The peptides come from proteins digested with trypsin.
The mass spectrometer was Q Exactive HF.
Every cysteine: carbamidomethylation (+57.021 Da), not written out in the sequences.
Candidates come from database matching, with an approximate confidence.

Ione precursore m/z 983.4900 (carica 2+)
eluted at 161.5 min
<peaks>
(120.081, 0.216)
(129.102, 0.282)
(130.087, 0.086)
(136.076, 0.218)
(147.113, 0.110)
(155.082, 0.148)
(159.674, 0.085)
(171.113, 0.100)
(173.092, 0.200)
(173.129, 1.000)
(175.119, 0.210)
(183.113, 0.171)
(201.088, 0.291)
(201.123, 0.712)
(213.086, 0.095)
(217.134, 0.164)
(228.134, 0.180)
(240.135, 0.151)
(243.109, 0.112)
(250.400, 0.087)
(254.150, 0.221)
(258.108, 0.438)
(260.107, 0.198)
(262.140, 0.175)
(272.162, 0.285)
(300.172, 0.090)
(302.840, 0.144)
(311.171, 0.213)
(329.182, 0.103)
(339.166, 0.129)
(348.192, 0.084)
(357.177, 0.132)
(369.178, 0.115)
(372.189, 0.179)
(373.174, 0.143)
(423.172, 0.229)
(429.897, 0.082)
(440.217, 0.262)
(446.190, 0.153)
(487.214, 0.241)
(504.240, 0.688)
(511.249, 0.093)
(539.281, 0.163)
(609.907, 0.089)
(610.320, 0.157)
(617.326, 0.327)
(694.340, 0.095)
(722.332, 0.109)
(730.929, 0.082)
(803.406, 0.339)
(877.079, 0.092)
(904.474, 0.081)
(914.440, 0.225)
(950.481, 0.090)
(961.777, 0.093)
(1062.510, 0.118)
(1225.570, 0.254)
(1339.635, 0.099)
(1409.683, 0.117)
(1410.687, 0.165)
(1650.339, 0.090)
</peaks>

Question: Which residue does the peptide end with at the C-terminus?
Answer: K = lysine.

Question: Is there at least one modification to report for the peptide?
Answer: No, there is none to report.

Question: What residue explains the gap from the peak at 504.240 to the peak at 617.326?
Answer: The spacing comes out at 113.086. That corresponds to leucine or isoleucine (L/I), residue mass 113.084.

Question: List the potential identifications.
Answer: TVAEGVALYMQWLNQDK
Posterior probability: 0.98
Not ruled out: nothing close

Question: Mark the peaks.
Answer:
mz,ion
129.102,y(1)-H2O
130.087,y(1)-NH3
136.076,Y immonium
147.113,y(1)
171.113,VA internal
173.092,AE-CO internal
173.129,a(2)
183.113,b(2)-H2O
201.088,AE internal
201.123,b(2)
228.134,LN internal
243.109,NQ internal
254.150,b(3)-H2O
258.108,AEG internal
260.107,MQ internal
262.140,y(2)
272.162,b(3)
300.172,WL internal
348.192,ALY internal
357.177,VAEG internal
372.189,y(3)-H2O
373.174,y(3)-NH3
423.172,YMQ internal
440.217,b(5)-H2O
487.214,y(4)-NH3
504.240,y(4)
539.281,b(6)-H2O
610.320,b(7)-H2O
617.326,y(5)
803.406,y(6)
904.474,b(9)
914.440,y(7)-NH3
1062.510,y(8)
1225.570,y(9)
1409.683,y(11)
1410.687,y(11) isotope

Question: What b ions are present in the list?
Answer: b2, b3 and b9.

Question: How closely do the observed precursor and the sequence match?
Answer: Calc. m/z 983.4906, error -0.6 ppm.

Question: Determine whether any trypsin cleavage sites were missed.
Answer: Count: 0.